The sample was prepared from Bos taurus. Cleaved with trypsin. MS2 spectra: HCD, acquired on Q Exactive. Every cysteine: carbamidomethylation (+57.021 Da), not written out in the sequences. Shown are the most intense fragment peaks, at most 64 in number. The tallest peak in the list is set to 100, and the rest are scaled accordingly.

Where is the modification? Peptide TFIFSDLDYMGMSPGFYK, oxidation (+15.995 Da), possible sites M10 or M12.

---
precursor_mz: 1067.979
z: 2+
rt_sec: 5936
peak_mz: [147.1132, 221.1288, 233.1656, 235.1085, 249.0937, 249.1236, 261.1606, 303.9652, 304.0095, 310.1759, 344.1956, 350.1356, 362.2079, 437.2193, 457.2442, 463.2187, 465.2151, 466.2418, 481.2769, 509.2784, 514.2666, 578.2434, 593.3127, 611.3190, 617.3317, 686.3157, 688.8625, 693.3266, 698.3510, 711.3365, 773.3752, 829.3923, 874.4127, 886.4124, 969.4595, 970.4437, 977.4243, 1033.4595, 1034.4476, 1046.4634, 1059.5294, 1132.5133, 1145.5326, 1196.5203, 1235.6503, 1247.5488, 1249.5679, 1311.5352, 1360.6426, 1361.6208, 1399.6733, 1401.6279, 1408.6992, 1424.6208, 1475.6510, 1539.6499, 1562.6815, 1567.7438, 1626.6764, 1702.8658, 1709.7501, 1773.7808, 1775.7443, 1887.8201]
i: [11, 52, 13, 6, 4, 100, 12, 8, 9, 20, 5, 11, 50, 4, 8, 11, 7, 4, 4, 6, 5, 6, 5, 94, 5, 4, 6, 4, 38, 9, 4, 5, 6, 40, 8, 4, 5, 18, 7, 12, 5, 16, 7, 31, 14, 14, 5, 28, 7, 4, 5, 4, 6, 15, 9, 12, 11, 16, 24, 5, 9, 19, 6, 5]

Supporting ion data: y7 at 829.3923 and y8 at 886.4124. Fit: M10, not M12. The modified residue is M10: TFIFSDLDYM[+15.9949]GMSPGFYK.

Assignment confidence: confident
Assignments:
- 147.1132: y1
- 221.1288: a2
- 233.1656: internal-FI-CO
- 235.1085: internal-FS
- 249.1236: b2
- 261.1606: internal-FI
- 310.1759: y2
- 344.1956: b3-H2O
- 350.1356: internal-FSD
- 362.2079: b3
- 457.2442: y3
- 463.2187: internal-IFSD
- 465.2151: internal-PGFY
- 509.2784: b4
- 514.2666: y4
- 611.3190: y5
- 693.3266: b6-H2O
- 698.3510: y6
- 711.3365: b6
- 829.3923: y7
- 886.4124: y8
- 1033.4595: y9
- 1132.5133: y10-CH4SO
- 1196.5203: y10
- 1247.5488: y11-CH4SO
- 1311.5352: y11
- 1424.6208: y12
- 1475.6510: y13-CH4SO
- 1539.6499: y13
- 1562.6815: y14-CH4SO
- 1626.6764: y14
- 1709.7501: y15-CH4SO